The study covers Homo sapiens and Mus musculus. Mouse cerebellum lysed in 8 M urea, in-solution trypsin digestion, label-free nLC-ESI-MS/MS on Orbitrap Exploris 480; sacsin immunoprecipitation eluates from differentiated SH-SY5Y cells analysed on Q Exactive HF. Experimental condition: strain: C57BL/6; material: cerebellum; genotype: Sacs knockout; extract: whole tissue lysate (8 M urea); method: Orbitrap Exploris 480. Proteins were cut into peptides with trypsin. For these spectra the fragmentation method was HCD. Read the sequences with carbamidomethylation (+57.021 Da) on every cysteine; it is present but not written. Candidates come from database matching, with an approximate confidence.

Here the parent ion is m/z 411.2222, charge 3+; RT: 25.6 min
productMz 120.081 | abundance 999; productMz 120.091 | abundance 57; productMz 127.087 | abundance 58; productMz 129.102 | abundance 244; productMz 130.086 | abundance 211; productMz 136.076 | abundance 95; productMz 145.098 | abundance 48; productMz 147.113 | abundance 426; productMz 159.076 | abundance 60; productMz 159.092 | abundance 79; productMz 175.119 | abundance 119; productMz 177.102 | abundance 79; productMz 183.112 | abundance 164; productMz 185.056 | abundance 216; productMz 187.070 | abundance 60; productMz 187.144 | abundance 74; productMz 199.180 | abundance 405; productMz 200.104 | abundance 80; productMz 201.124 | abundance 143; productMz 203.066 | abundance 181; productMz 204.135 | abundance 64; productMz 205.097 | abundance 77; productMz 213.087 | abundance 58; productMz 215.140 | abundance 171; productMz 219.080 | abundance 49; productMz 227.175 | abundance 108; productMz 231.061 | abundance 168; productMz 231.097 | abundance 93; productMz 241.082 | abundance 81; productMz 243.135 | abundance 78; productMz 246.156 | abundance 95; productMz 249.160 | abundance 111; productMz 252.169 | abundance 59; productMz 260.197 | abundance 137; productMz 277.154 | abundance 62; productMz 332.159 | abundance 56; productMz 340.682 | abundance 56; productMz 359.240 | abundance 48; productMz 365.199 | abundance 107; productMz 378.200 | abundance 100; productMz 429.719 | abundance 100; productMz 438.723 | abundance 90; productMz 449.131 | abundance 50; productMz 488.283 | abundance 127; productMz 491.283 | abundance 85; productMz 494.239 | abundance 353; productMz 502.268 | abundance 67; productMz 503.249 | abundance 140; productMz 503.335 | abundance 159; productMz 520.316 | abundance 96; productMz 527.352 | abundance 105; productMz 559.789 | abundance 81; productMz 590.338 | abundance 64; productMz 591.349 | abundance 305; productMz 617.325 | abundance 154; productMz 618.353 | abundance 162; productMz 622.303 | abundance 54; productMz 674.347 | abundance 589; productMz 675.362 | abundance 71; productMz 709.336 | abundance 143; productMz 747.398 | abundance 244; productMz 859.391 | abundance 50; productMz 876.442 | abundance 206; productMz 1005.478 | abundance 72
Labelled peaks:
147.11 y1 +K
260.20 y2 +L
503.34 y4 +SR
252.17 y4^2
618.35 y5 +D
747.40 y6 +E
876.44 y7 +E
438.72 y7^2
1005.48 y8 +E
503.25 y8^2
559.79 y9^2 +L
227.18 b2 +LL
129.10 y1-H2O
130.09 y1-NH3
365.20 y6-H2O^2
429.72 y7-H2O^2
494.24 y8-H2O^2
199.18 a2
Proposed sequence: LLEEEDSRLK
Posterior probability: 99%
Calculated mass: 1230.6456 Da
Matched intensity: 36%
Bonds covered: 8 of 9
Source protein: Coiled-coil domain-containing protein 124 (Ccdc124, Q9D8X2)
Protein positions: 73-82
Measured neutral mass: 1230.645 Da
Residues whose order the peaks leave open: S7-R8